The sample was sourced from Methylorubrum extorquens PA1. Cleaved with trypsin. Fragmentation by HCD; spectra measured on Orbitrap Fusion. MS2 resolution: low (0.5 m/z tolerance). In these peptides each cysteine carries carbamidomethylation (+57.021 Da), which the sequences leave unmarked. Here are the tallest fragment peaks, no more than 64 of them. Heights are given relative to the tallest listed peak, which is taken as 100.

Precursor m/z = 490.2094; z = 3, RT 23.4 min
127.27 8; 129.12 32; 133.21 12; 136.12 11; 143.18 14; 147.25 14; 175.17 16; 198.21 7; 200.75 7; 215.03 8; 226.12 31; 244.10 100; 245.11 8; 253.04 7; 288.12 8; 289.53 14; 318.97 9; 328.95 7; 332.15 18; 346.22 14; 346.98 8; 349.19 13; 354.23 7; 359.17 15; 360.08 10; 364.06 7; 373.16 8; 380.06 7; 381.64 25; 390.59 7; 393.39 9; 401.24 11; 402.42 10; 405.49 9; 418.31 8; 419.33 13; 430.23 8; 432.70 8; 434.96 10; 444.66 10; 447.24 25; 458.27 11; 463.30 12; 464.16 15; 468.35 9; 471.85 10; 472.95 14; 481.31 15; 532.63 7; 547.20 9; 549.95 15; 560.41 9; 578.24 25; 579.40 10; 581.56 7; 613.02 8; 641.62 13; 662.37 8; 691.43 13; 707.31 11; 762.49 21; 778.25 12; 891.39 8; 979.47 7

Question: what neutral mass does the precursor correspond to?
1467.606 Da, which is the difference m/z − 1.00728 multiplied by 3.

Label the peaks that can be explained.
147.25 y1+
244.10 y2+
359.17 y3+
547.20 y5+
707.31 y6+
354.23 y6++
778.25 y7+
891.39 y8+
253.04 b2+
127.27 b2++
447.24 b4+
578.24 b5+
691.43 b6+
346.22 b6++
762.49 b7+
979.47 b9+
129.12 y1-H2O+
226.12 y2-H2O+
481.31 b9-H2O++
579.40 b5+ isotope

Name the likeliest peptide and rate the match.
#1 DHGHMLACGMDPK (99%)